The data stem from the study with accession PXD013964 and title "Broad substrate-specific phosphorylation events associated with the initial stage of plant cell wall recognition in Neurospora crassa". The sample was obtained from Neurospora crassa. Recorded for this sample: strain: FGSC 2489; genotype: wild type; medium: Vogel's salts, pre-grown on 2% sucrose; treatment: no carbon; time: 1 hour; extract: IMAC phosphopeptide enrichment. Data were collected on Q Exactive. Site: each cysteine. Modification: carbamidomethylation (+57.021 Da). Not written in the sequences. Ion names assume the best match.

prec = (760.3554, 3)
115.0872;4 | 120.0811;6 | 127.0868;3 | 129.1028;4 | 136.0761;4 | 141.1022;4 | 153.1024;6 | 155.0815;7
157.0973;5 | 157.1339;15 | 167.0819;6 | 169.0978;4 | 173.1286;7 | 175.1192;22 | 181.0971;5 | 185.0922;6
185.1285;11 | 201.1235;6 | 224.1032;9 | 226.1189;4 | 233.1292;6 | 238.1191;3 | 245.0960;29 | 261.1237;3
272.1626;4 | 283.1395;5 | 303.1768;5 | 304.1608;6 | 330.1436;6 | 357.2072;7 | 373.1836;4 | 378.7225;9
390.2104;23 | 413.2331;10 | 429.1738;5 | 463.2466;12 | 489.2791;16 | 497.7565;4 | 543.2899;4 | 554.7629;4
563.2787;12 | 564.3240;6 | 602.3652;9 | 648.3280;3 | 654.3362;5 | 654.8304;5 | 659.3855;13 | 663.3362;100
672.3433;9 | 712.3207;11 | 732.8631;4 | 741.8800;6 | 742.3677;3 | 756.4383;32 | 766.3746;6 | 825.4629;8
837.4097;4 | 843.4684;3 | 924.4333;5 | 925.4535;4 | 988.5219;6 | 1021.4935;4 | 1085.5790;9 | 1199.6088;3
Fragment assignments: 756.4383 y7, 390.2104 y3, 175.1192 y1, 489.2791 y4, 157.1339 a2, 659.3855 y6, 185.1285 b2, 413.2331 y8-H3PO4^2, 1085.5790 y10-H3PO4, 602.3652 y5, 378.7225 y7^2, 825.4629 y8-H3PO4, 988.5219 y9-H3PO4, 303.1768 y2, 283.1395 PAN internal, 543.2899 y10-H3PO4^2, 373.1836 y3-NH3, 272.1626 b3, 136.0761 imm Y, 1199.6088 y12-H3PO4
Putative IDs:
#1 AISPM[Oxidation]PSPANGGPYS[Phospho]PGLVSQR (very high)
Mods: oxidation on M5 and phosphorylation on S15
Backbone bonds with an ion: 9 of 21
Precursor neutral mass: 2278.044 Da
Residues the ladder does not order: A1-I2, P4-S15